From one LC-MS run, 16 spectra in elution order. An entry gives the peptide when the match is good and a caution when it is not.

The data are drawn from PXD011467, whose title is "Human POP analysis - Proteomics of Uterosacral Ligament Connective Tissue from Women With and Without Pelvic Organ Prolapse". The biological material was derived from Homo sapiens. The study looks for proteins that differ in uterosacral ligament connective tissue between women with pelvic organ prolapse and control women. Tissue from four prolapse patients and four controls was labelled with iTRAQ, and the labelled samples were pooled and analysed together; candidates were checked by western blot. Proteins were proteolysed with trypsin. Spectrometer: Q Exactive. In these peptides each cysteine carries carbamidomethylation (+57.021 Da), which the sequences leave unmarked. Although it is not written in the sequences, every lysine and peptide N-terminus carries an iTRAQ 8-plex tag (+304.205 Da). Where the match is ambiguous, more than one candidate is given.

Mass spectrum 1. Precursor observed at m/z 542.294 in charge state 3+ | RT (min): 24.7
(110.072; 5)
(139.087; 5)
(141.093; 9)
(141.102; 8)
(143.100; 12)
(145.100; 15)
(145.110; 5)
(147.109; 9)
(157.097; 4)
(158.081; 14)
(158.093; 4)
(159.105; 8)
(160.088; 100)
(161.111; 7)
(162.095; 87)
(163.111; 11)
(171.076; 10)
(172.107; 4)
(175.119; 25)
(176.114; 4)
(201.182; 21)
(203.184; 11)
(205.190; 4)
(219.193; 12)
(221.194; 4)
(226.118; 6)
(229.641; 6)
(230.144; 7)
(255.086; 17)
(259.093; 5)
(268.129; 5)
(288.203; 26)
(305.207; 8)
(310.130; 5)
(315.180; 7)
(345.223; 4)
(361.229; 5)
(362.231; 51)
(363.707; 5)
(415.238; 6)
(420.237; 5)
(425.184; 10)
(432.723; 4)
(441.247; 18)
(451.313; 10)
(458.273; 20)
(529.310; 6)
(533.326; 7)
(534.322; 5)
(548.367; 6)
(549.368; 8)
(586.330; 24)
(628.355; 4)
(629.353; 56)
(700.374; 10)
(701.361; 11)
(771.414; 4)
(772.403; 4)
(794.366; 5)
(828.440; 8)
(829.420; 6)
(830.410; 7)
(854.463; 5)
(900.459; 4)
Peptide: GPP(+15.99)GPAGANGAP(+15.99)GLR [0.70]
Precursor neutral mass: 1623.860 Da
Assigned peaks: 629.353 b4+, 362.231 b1+, 288.203 y2+, 175.119 y1+, 586.330 y6+, 458.273 y4+, 441.247 y4-NH3+, 700.374 y7+, 828.440 y9+, 226.118 int. GPA, 229.641 y4++, 529.310 y5+, 854.463 b7+, 268.129 int. PP(+15.99)G, 158.093 y1-NH3+, 771.414 y8+, 345.223 y3+

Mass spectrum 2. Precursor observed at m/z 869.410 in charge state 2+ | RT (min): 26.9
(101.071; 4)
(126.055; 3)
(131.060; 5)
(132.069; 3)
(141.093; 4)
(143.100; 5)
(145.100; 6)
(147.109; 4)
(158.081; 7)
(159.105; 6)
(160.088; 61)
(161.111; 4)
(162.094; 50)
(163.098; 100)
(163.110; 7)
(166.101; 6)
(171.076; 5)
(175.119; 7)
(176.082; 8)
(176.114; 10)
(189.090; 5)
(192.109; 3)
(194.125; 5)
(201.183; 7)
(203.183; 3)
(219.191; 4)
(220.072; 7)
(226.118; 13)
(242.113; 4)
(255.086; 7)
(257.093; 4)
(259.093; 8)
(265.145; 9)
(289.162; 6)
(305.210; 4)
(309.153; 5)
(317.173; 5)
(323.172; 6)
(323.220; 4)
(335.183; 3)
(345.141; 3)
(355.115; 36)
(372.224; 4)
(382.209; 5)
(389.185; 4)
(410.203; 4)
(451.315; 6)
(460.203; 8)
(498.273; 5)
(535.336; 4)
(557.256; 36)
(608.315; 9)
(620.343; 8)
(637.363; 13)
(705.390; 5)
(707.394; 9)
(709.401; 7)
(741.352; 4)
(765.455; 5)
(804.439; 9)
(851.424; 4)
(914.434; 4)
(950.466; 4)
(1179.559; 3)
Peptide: no peptide assigned
Precursor neutral mass: 1736.805 Da

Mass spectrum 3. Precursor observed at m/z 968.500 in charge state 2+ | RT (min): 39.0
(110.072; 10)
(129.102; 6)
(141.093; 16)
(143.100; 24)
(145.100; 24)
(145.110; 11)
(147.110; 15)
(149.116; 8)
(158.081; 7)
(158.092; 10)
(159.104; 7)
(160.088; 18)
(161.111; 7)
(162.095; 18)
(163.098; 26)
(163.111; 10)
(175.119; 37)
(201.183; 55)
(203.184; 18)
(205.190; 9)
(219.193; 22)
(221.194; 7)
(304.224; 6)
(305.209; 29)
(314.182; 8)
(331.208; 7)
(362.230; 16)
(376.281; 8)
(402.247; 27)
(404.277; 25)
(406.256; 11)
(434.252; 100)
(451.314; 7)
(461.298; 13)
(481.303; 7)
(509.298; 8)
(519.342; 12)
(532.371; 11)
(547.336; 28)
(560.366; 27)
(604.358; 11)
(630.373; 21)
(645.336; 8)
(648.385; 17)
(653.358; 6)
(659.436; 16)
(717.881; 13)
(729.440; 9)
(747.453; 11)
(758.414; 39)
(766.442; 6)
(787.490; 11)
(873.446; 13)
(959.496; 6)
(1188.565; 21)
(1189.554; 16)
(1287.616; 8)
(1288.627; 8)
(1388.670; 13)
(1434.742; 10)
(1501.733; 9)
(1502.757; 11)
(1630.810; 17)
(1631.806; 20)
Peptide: ELTVSNNDINEAGVR as its M+1 isotope [0.65] / ELTVSNN(+0.98)DINEAGVR [0.30]
The extra dalton could be deamidation or an isotope peak.
Protein's organism: Homo sapiens | Precursor neutral mass: 1934.985 Da (M+1 peak)
Assigned peaks (best match): 434.252 b1+, 758.414 y7+, 175.119 y1+, 547.336 b2+, 402.247 y4+, 630.373 b3-H2O+, 1188.565 y11+, 648.385 b3+, 1388.670 y13+, 873.446 y8+, 519.342 a2+, 406.256 a1+, 747.453 b4+, 158.092 y1-NH3+, 1501.733 y14+, 729.440 b4-H2O+, 1288.627 y12+ isotope, 645.336 y6+, 1287.616 y12+, 314.182 y3-NH3+, 331.208 y3+, 959.496 precursor-NH3++

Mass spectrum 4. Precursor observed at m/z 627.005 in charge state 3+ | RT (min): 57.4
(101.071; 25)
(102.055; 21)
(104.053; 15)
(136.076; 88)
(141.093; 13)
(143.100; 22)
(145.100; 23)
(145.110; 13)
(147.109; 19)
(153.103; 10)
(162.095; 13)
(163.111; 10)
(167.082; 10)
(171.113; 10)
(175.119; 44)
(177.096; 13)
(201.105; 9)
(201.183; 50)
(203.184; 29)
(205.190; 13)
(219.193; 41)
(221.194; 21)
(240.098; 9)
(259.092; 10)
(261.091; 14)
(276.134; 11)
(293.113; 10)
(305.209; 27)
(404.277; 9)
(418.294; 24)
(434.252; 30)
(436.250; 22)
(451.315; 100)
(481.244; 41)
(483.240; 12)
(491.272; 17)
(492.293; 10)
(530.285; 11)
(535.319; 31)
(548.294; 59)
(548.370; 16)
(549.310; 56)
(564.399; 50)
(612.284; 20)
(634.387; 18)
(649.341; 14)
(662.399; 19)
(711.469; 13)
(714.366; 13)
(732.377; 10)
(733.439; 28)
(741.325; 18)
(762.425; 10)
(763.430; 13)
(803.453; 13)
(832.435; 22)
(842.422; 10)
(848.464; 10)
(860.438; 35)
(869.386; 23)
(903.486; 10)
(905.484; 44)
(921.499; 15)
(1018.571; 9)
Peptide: EGGPSQIGDALGFAVR as its M+1 isotope [0.99]
Modified residues: only the fixed ones | Protein's organism: Homo sapiens | Precursor neutral mass: 1877.993 Da (M+1 peak)
Assigned peaks: 548.294 b3+, 549.310 y5+, 175.119 y1+, 905.484 y9+, 860.438 b6+, 434.252 b1+, 733.439 y7+, 101.071 Imm-Q, 102.055 Imm-E, 662.399 y6+, 491.272 b2+, 714.366 b5-H2O+, 276.134 int. GFA, 530.285 b3-H2O+, 732.377 b5+, 492.293 y4+, 848.464 y8+, 842.422 b6-H2O+, 1018.571 y10+

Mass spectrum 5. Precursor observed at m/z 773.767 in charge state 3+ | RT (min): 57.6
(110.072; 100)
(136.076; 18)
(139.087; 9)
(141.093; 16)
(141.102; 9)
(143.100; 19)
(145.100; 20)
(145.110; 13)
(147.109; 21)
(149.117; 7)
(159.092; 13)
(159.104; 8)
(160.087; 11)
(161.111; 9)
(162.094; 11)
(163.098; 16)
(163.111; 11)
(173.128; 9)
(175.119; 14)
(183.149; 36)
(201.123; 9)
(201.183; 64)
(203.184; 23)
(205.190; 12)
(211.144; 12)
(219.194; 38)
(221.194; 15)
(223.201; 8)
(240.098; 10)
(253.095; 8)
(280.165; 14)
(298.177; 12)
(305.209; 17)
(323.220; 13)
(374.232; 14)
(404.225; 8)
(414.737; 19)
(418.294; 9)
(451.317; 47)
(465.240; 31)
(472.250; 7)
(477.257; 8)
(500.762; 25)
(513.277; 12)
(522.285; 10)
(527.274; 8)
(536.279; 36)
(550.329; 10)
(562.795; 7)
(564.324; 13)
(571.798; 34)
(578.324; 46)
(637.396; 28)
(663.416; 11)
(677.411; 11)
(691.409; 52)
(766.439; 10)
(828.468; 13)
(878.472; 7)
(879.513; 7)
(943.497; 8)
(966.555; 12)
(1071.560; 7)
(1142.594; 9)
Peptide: CLIHDGAAPISLEWK as its M+1 isotope [0.99]
Modified residues: only the fixed ones | Protein's organism: Homo sapiens | Precursor neutral mass: 2318.279 Da (M+1 peak)
Assigned peaks: 110.072 Imm-H, 691.409 b3+, 451.317 y1+, 578.324 b2+, 183.149 int. PI-CO, 536.279 b7++, 571.798 b8++, 465.240 b1+, 637.396 y2+, 500.762 b6++, 414.737 b4++, 305.209 intact tag, 280.165 int. PIS-H2O, 159.092 Imm-W, 828.468 b4+, 966.555 y5+, 211.144 int. PI, 298.177 int. PIS, 663.416 a3+, 766.439 y3+, 550.329 a2+, 173.128 int. IS-CO, 1142.594 b8+, 201.123 int. IS, 527.274 b7-H2O++, 943.497 b5+, 472.250 b5++, 879.513 y4+, 1071.560 b7+, 562.795 b8-H2O++

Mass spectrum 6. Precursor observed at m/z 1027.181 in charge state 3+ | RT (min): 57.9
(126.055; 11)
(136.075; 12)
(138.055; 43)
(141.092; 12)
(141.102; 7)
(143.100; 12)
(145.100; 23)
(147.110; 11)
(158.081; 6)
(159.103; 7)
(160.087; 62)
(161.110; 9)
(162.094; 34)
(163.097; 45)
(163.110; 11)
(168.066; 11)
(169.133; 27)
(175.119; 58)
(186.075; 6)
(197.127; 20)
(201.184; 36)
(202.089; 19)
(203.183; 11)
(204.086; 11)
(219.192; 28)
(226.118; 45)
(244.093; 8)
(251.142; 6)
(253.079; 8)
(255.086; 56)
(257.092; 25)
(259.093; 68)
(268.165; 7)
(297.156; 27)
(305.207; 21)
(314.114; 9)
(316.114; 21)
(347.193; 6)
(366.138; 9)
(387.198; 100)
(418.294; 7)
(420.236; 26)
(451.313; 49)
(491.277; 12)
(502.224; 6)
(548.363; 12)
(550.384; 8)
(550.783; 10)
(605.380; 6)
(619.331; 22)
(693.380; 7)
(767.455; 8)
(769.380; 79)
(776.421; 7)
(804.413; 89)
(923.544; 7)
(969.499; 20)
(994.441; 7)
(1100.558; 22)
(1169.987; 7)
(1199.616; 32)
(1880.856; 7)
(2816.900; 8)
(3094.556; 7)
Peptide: DAQGQPQAVPVAGDENEVTVPGLDPDR as its M+1 isotope [0.85]
Modified residues: only the fixed ones | Protein's organism: Homo sapiens | Precursor neutral mass: 3078.521 Da (M+1 peak)
Assigned peaks: 387.198 y3+, 804.413 b5+, 769.380 y7+, 175.119 y1+, 1199.616 b9+, 297.156 int. PQA, 420.236 b1+, 1100.558 b8+, 619.331 b3+, 969.499 y9+, 491.277 b2+, 244.093 int. AGD, 268.165 int. AVP, 776.421 a5+, 502.224 y4+

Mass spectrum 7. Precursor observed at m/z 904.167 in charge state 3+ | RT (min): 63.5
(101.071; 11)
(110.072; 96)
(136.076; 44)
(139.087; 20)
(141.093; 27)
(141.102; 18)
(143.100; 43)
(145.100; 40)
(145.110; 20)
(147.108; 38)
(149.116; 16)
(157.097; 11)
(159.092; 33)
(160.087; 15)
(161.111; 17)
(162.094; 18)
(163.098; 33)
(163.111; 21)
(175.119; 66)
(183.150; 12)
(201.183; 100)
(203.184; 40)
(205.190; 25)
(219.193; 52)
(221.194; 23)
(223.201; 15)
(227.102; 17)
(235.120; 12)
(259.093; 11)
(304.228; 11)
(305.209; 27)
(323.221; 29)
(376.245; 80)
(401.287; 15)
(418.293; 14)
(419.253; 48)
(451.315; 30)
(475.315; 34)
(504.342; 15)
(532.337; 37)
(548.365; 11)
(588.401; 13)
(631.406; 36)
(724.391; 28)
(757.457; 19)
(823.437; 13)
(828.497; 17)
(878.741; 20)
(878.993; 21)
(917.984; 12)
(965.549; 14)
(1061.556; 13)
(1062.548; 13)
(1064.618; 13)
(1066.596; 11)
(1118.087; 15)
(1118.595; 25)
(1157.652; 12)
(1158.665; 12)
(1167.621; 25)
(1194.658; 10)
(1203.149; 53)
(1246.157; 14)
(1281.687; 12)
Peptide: AVLSAEQLRDEEVHAGLGELLR as its M+1 isotope [0.90]
Modified residues: only the fixed ones | Protein's organism: Homo sapiens | Precursor neutral mass: 2709.479 Da (M+1 peak)
Assigned peaks: 110.072 Imm-H, 376.245 b1+, 175.119 y1+, 1203.149 b20-NH3++, 475.315 b2+, 1118.595 y20++ isotope, 1167.621 y21++, 757.457 y7+, 828.497 y8+, 1118.087 y20++, 401.287 y3+, 965.549 y9+, 588.401 b3+, 1061.556 y19++, 823.437 b12++, 1064.618 y10+, 917.984 y16++, 101.071 Imm-Q

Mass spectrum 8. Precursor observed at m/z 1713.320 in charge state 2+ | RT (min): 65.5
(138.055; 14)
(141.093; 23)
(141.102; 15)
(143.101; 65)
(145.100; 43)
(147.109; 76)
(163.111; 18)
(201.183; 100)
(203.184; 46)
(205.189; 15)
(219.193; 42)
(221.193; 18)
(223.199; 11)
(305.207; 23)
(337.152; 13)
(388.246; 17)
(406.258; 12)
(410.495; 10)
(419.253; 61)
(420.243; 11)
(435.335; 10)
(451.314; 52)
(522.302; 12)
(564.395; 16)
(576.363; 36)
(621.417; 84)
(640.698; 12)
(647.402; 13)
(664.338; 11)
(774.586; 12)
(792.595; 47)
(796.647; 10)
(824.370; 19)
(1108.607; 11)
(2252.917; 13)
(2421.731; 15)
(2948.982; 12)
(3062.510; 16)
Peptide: NMNCIEM(+15.99)GGNPLENSGFEPGAFDGLK as its M+3 isotope [0.30] / NMNCIEMGGNPLENSGFEP(+15.99)GAFDGLK as its M+3 isotope [0.20] / NMNCIEMGGNP(+15.99)LENSGFEPGAFDGLK as its M+3 isotope [0.05]
The doubt is over which residue is modified.
Precursor neutral mass: 3424.625 Da (M+3 peak)
Assigned peaks (best match): 621.417 y3+, 419.253 b1+, 451.314 y1+, 824.370 b4+, 564.395 y2+, 522.302 a2+, 1108.607 y8+, 664.338 b3+

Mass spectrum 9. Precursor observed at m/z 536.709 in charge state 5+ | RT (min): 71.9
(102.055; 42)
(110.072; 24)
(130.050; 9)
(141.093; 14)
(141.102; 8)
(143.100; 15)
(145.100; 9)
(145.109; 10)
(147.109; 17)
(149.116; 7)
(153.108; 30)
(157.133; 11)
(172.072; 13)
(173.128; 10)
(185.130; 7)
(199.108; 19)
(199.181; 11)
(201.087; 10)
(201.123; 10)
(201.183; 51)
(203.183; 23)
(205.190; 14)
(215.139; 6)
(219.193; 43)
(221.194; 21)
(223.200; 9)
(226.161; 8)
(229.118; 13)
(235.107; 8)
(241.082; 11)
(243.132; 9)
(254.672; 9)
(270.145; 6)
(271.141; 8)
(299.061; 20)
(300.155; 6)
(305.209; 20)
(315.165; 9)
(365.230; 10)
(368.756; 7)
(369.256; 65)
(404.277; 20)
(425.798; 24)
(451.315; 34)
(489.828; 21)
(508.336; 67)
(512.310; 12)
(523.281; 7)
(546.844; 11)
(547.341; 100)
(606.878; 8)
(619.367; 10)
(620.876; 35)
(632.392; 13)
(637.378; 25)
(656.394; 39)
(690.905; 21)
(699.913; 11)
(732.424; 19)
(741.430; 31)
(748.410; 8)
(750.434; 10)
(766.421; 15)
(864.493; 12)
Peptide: KLQDFASTVEALEEGK as its M+2 isotope [0.99]
Modified residues: only the fixed ones | Protein's organism: Homo sapiens | Precursor neutral mass: 2678.509 Da (M+2 peak)
Assigned peaks: 547.341 b4++, 508.336 y2+, 369.256 b1++, 102.055 Imm-E, 656.394 b6++, 620.876 b5++, 451.315 y1+, 741.430 b8-H2O++, 637.378 y3+, 425.798 b2++, 690.905 b7-H2O++, 489.828 b3++, 305.209 intact tag, 766.421 y4+, 229.118 int. VE, 864.493 b10++, 699.913 b7++, 201.087 int. EA, 201.123 int. TV, 173.128 int. TV-CO, 619.367 y3-H2O+, 750.434 b8++, 243.132 int. LE, 254.672 y2++, 226.161 y1++, 748.410 y4-H2O+, 300.155 int. VEA, 215.139 int. LE-CO

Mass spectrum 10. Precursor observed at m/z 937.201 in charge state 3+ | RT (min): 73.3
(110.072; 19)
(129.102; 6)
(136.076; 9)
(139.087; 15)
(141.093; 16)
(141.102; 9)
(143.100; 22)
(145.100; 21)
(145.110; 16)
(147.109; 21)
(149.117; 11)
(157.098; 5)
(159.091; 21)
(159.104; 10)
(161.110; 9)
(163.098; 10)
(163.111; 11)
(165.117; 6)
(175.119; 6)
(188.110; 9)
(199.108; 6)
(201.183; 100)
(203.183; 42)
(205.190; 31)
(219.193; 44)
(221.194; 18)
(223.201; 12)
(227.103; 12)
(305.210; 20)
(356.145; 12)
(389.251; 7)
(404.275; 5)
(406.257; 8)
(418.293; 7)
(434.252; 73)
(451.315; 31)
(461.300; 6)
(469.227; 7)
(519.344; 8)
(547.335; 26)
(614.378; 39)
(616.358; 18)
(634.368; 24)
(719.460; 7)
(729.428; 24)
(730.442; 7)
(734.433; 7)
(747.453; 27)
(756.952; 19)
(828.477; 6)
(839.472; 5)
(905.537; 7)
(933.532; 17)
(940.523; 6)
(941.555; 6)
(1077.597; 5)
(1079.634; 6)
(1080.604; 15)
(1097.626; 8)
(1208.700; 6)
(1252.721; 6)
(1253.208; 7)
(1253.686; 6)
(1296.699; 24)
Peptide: EISLWFKPEELVDYK as its M+1 isotope [0.99]
Modified residues: only the fixed ones | Protein's organism: Homo sapiens | Precursor neutral mass: 2808.581 Da (M+1 peak)
Assigned peaks: 434.252 b1+, 614.378 y2+, 451.315 y1+, 747.453 b4+, 547.335 b2+, 634.368 b3+, 1296.699 y8+, 159.091 Imm-W, 305.210 intact tag, 756.952 b7++, 616.358 b3-H2O+, 933.532 b5+, 1080.604 b6+, 356.145 int. PEE, 136.076 Imm-Y, 519.344 a2+, 406.257 a1+, 905.537 a5+, 719.460 a4+, 469.227 int. PEEL, 941.555 y5+, 828.477 y4+

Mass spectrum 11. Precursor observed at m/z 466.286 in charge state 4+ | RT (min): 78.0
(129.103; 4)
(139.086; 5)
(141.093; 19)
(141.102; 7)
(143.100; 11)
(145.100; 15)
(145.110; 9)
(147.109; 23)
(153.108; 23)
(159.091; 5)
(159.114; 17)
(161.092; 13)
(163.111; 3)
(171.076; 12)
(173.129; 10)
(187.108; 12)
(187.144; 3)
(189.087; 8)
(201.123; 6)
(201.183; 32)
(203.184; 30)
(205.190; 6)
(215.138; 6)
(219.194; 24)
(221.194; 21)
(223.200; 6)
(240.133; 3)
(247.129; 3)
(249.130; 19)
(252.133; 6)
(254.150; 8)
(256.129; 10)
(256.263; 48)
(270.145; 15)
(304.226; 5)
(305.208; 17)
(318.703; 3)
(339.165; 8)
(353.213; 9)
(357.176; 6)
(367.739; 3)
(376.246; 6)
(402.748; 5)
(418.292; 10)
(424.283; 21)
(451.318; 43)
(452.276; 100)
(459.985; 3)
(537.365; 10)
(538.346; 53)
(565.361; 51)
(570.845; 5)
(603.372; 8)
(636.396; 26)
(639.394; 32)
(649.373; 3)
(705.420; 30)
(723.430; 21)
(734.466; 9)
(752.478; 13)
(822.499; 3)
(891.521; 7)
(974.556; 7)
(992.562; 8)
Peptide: FLASVSTVLTSK as its M+1 isotope [0.99]
Modified residues: only the fixed ones | Protein's organism: Homo sapiens | Precursor neutral mass: 1861.115 Da (M+1 peak)
Assigned peaks: 452.276 b1+, 538.346 y2+, 565.361 b2+, 451.318 y1+, 639.394 y3+, 705.420 y11++, 636.396 b3+, 424.283 a1+, 723.430 b4+, 752.478 y4+, 161.092 int. ST-CO, 187.108 int. SV, 171.076 int. ST-H2O, 537.365 a2+, 173.129 int. TV-CO, 353.213 y11++++, 734.466 y4-H2O+, 992.562 b7-H2O+, 189.087 int. ST, 891.521 b6-H2O+, 215.138 int. LT, 201.123 int. TV, 187.144 int. LT-CO, 822.499 b5+, 367.739 y4-H2O++

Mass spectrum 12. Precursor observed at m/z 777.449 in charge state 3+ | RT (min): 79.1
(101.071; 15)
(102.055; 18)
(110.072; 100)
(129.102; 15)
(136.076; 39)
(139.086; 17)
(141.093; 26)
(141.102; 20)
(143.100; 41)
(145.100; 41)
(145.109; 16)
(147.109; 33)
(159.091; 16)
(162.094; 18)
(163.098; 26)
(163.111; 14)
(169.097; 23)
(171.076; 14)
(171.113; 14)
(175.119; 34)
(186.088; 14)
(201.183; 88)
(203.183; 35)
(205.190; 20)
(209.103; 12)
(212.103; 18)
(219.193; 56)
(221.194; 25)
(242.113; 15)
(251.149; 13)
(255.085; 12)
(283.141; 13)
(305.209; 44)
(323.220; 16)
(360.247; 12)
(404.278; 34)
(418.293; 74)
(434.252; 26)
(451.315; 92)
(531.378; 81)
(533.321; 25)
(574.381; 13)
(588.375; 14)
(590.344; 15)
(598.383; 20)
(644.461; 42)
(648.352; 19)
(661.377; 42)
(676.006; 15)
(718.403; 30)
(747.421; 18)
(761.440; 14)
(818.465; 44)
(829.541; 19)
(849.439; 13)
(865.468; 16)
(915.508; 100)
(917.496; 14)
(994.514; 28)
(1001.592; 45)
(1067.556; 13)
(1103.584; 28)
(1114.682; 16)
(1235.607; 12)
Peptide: LIIGQN(+0.98)GILSTPAVSCIIR [0.90]
Modified residues: deamidation on N6 | Protein's organism: Homo sapiens | Precursor neutral mass: 2329.325 Da
Assigned peaks: 915.508 y8+, 531.378 b2+, 418.293 b1+, 1001.592 b7+, 818.465 y7+, 644.461 b3+, 175.119 y1+, 1103.584 y10+, 648.352 y5+, 829.541 b5+, 747.421 y6+, 1114.682 b8+, 101.071 Imm-Q

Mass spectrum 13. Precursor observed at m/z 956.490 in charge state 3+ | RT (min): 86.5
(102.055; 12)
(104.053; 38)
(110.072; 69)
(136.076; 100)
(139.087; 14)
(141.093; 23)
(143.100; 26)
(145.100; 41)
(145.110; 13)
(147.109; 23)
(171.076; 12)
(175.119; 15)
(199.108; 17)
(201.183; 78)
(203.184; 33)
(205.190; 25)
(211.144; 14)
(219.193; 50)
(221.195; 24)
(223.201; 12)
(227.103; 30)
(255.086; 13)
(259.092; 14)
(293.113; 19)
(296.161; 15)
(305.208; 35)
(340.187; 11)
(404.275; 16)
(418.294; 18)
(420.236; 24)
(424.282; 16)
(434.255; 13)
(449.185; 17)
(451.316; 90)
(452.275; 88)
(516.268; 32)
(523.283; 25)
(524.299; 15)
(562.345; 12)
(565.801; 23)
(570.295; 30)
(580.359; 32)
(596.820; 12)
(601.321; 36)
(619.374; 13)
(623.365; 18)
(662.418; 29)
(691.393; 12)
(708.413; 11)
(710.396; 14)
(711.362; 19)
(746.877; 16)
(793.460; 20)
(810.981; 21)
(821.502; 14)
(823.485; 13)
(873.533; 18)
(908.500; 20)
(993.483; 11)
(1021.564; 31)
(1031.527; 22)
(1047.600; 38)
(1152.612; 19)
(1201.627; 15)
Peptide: FPLMLDMYELCTPELQEK as its M+2 isotope [0.99]
Modified residues: only the fixed ones | Protein's organism: Homo sapiens | Precursor neutral mass: 2866.448 Da (M+2 peak)
Assigned peaks: 136.076 Imm-Y, 451.316 y1+, 452.275 b1+, 1047.600 y6+, 104.053 Imm-M, 580.359 y2+, 1021.564 b6+, 570.295 int. PLMLD, 662.418 b3+, 793.460 b4+, 1152.612 b7+, 424.282 a1+, 524.299 y6++, 821.502 y4+, 562.345 y2-H2O+, 102.055 Imm-E, 691.393 y3-NH3+, 340.187 int. PEL, 708.413 y3+

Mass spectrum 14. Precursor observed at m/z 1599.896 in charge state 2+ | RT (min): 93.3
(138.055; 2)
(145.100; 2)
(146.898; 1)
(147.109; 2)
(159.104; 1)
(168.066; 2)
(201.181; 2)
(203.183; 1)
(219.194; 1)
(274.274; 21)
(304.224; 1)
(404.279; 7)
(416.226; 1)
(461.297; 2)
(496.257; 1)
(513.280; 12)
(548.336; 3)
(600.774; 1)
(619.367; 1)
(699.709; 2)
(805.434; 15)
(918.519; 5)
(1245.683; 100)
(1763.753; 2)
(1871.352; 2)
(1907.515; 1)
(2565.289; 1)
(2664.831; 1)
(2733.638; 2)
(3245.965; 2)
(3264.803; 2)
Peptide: VGSAADIPINISETDLSLLTATVVPPSGR as its M+1 isotope [0.85]
Modified residues: only the fixed ones | Protein's organism: Homo sapiens | Precursor neutral mass: 3197.777 Da (M+1 peak)
Assigned peaks: 1245.683 y24-H2O++, 805.434 b6+, 513.280 y5+, 404.279 b1+, 918.519 b7+, 548.336 b3+, 461.297 b2+, 619.367 b4+, 416.226 y4+, 496.257 y5-NH3+

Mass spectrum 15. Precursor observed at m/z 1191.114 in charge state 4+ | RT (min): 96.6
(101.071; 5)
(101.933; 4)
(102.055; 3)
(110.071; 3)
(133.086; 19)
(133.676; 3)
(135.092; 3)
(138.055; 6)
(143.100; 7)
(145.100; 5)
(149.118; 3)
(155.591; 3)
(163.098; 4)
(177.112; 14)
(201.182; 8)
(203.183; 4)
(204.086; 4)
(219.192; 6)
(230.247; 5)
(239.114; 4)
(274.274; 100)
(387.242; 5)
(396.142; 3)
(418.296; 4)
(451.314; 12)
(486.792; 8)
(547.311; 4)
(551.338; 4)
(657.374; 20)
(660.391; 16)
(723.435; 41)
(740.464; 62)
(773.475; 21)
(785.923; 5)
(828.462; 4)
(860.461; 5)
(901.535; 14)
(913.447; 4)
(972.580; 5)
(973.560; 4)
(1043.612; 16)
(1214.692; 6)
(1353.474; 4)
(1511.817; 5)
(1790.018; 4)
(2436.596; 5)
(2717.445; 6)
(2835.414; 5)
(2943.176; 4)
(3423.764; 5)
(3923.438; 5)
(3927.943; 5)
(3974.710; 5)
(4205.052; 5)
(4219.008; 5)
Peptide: QNLLQAAGNVGQASGELLQQIGESDTDPHFQDALM(+15.99)QLAK as its M+1 isotope [0.35] / QNLLQAAGNVGQASGELLQQIGESDTDP(+15.99)HFQDALMQLAK as its M+1 isotope [0.05] / QNLLQAAGNVGQ(+0.98)ASGELLQQIGESDTDPHFQDALM(+15.99)QLAK [0.05]
Precursor neutral mass: 4760.427 Da (M+1 peak)
Assigned peaks (best match): 773.475 b4+, 660.391 b3+, 1043.612 b7+, 901.535 b5+, 451.314 y1+, 1214.692 b9+, 972.580 b6+, 101.071 Imm-Q, 3423.764 b30+, 547.311 b2+, 110.071 Imm-H, 102.055 Imm-E

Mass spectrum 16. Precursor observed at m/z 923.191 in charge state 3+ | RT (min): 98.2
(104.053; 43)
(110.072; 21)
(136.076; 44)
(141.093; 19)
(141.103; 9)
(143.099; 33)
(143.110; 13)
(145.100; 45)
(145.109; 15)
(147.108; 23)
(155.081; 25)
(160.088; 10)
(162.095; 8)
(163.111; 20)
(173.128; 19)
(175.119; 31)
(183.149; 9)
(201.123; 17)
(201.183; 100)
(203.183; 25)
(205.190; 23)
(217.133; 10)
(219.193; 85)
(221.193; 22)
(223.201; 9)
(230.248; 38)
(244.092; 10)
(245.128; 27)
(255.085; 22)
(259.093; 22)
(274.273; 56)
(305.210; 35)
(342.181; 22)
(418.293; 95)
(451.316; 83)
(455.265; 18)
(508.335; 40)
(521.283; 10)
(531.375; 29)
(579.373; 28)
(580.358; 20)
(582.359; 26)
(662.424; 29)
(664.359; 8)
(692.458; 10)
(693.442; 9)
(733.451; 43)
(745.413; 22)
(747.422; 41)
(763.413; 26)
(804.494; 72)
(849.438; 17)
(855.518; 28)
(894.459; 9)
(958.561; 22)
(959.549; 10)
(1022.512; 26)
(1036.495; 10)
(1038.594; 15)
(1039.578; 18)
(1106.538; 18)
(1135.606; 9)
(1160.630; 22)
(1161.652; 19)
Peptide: ILMAAPGMAIPPFIMNTLEK as its M+1 isotope [0.99]
Modified residues: only the fixed ones | Protein's organism: Homo sapiens | Precursor neutral mass: 2766.551 Da (M+1 peak)
Assigned peaks: 418.293 b1+, 451.316 y1+, 804.494 b5+, 104.053 Imm-M, 733.451 b4+, 747.422 y10++, 305.210 intact tag, 531.375 b2+, 662.424 b3+, 1160.630 b9+, 958.561 b7+, 342.181 int. PPF, 580.358 y2+, 455.265 int. IPPF, 1039.578 y6+, 693.442 y3+